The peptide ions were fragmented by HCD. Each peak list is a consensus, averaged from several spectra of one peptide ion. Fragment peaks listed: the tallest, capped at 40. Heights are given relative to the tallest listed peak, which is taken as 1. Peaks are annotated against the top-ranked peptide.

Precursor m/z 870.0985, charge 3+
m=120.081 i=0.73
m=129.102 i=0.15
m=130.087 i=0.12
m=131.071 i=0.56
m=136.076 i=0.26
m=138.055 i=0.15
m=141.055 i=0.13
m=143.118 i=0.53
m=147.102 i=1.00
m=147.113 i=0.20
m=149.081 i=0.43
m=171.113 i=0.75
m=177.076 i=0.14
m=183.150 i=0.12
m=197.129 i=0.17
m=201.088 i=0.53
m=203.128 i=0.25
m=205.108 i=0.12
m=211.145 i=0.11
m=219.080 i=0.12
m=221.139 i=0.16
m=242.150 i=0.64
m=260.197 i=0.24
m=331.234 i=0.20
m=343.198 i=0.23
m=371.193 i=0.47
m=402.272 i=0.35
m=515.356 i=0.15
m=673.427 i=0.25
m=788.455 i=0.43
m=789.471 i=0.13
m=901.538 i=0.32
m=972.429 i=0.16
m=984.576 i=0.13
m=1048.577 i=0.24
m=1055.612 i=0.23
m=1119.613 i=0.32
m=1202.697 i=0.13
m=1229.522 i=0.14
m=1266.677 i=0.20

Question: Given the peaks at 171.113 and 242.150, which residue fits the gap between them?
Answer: Gap 71.037: alanine (A), residue mass 71.037.

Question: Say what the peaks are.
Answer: 147.113: y1 | 260.197: y2 | 331.234: y3 | 402.272: y4 | 515.356: y5 | 673.427: y7 | 788.455: y8 | 901.538: y9 | 1048.577: y10 | 1119.613: y11 | 1266.677: y12 | 171.113: b2 | 242.150: b3 | 371.193: b4 | 1229.522: b13 | 129.102: y1-H2O | 130.087: y1-NH3 | 984.576: y10-CH4SO | 1055.612: y11-CH4SO | 143.118: a2 | 343.198: a4 | 201.088: internal AE | 219.080: internal AM[+15.9949] | 120.081: immonium F | 789.471: y8 iso1

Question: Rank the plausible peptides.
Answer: {"AVAEPDGSASETNLFAM[+15.9949]LDSAIAALK": 0.99}

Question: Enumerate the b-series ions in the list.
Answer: b2, b3, b4 and b13.

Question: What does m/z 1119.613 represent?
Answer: For m/z 1119.613, the assignment is y11: the last 11 residues (AMLDSAIAALK), charge 1+.